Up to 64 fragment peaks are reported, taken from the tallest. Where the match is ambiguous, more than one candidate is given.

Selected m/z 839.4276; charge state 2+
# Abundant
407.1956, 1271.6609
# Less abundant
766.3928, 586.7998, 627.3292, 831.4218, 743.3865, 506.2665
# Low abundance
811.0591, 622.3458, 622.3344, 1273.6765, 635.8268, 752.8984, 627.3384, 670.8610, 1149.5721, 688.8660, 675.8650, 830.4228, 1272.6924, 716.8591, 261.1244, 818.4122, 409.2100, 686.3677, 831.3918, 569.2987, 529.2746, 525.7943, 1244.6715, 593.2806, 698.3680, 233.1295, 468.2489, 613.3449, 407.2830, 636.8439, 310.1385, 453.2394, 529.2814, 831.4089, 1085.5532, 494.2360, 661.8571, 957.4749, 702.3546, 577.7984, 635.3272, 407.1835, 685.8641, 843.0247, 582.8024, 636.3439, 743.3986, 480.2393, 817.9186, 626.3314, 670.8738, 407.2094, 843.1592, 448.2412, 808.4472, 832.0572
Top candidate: ATEARPTTEKSVPYQ
Match probability: 0.99
Mods: none; Calculated mass: 1676.8370 Da; From protein: Sarcosine dehydrogenase, mitochondrial (Sardh, Q99LB7); Location: 29-43; Organism: Mus musculus; Observed mass: 1676.841 Da
Interpreted peaks: 233.1295 is int. PY-CO | 261.1244 is int. PY | 310.1385 is y2 | 407.1956 is y3 | 506.2665 is y4 | 529.2746 is b5 | 577.7984 is b11-H2O++ | 586.7998 is b11++ | 626.3314 is b6 | 627.3292 is b12-H2O++ | 636.3439 is b12++ | 636.8439 is b12++ iso1 | 675.8650 is b13-H2O++ | 688.8660 is y12++ | 766.3928 is b14++ | 830.4228 is precursor-H2O++ | 957.4749 is b9 | 1085.5532 is b10 | 1149.5721 is y10 | 1271.6609 is b12

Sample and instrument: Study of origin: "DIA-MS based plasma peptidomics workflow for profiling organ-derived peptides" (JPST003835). Material from Mus musculus was analysed. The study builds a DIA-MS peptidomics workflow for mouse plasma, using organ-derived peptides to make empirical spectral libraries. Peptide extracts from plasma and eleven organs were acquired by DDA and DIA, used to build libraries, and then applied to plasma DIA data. Sample conditions: material: liver; extract: endogenous peptide extract. No protease was added before measurement. The instrument in this experiment was timsTOF HT.